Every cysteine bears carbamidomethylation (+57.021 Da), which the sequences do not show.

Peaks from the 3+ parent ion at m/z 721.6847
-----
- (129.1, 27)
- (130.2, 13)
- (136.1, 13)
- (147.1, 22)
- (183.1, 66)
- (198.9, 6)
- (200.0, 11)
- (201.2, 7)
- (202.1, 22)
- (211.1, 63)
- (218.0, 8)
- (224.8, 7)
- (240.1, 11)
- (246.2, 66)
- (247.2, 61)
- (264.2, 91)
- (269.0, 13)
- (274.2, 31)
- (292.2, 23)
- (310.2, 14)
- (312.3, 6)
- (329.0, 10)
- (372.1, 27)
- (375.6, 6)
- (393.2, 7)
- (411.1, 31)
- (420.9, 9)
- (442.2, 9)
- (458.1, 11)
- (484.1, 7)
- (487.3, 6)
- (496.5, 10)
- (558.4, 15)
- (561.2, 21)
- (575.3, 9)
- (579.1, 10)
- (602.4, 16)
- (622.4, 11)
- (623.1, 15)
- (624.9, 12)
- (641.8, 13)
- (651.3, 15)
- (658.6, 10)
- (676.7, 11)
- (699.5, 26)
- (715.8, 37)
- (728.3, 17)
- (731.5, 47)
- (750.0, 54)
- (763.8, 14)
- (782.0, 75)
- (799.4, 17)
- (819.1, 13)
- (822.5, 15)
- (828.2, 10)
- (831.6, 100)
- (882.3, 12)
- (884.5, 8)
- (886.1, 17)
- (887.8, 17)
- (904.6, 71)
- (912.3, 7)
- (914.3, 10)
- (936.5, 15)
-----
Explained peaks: [(129.1, "y1-H2O"), (136.1, "imm. Y"), (147.1, "y1"), (218.0, "y2"), (264.2, "a2"), (292.2, "b2"), (312.3, "y5(2+)"), (372.1, "b3-NH3"), (458.1, "y4-H2O"), (484.1, "b4-H2O"), (561.2, "y9(2+)"), (623.1, "y5"), (624.9, "y16(3+)"), (715.8, "parent-H2O(3+)"), (731.5, "y12(2+)"), (782.0, "y13(2+)"), (799.4, "b7"), (831.6, "y14(2+)"), (887.8, "y15(2+)"), (936.5, "y16(2+)")]
What it could be:
1) QYPLVTPNEERNVM[+15.9949]EEAK [firm, 99%]
Modifications: oxidation on M14
Formula: C92H147N25O33S
Mass error: +0.4 ppm
Share of listed intensity explained: 41%
Bonds covered: 10 of 17
Measured neutral mass: 2162.032 Da
Residues whose order the peaks leave open: Q1-Y2, N8-E9, E10-V13, M14-E16

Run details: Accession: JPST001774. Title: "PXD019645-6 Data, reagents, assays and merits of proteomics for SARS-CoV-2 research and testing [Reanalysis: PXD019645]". The peptides come from proteins digested with trypsin. The instrument used was Orbitrap Fusion Lumos. Expect fragment mass errors of up to 0.5 m/z.